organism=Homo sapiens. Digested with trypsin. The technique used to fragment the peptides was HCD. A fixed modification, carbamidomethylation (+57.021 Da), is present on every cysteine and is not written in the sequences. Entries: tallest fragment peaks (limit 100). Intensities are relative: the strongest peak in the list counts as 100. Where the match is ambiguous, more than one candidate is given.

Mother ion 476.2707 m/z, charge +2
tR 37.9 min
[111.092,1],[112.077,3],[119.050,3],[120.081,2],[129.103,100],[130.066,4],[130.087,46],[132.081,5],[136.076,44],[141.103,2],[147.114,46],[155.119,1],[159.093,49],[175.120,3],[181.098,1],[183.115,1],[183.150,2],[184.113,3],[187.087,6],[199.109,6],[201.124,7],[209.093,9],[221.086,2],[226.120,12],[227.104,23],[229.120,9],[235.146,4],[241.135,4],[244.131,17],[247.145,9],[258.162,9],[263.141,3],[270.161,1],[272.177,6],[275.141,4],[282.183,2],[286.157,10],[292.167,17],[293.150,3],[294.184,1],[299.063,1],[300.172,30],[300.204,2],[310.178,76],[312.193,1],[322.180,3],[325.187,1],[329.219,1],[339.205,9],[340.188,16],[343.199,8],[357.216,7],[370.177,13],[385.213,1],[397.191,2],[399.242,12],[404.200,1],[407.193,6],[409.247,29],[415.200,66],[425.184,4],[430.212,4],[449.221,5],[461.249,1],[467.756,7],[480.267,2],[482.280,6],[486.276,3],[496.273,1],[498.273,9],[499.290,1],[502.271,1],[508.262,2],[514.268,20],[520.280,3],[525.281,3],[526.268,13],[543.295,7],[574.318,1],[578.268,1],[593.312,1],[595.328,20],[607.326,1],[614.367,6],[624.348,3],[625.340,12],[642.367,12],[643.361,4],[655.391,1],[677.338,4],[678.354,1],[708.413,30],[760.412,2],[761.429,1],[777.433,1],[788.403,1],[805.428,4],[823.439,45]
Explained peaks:
y1 +K 147.11
y2 +Y 310.18
y3 +V 409.25
y4 +W 595.33
y5 +L 708.41
y6 +D 823.44
b2 +KD 244.13
b3 +L 357.22
b4 +W 543.30
b5 +V 642.37
b6 +Y 805.43
y1-18 129.10
y1-17 130.09
y2-18 292.17
y2-17 293.15
b2-18 226.12
b2-17 227.10
b3-18 339.21
b3-17 340.19
b4-18 525.28
b4-17 526.27
b5-18 624.35
b5-17 625.34
b6-17 788.40
a3 329.22
a5 614.37
a6 777.43
precursor-17^2+ 467.76
internal-DL-28 201.12
internal-DL 229.12
internal-VY-28 235.15
internal-WV-28 258.16
internal-VY 263.14
internal-LW-28 272.18
internal-WV 286.16
internal-LW 300.17
internal-LWV 399.24
internal-DLW 415.20
internal-WVY 449.22
internal-DLWV 514.27
immonium Y 136.08
immonium W 159.09
Top hit: KDLWVYK
Probability: 99%
Modified residues: none | Chemical formula: C47H70N10O11 | Mass error: +4.5 ppm | Bonds covered: 6 of 6 | Source protein: Kelch repeat and BTB domain-containing protein 7 (KBTBD7, Q8WVZ9) | Species: Homo sapiens | Measured neutral mass: 950.527 Da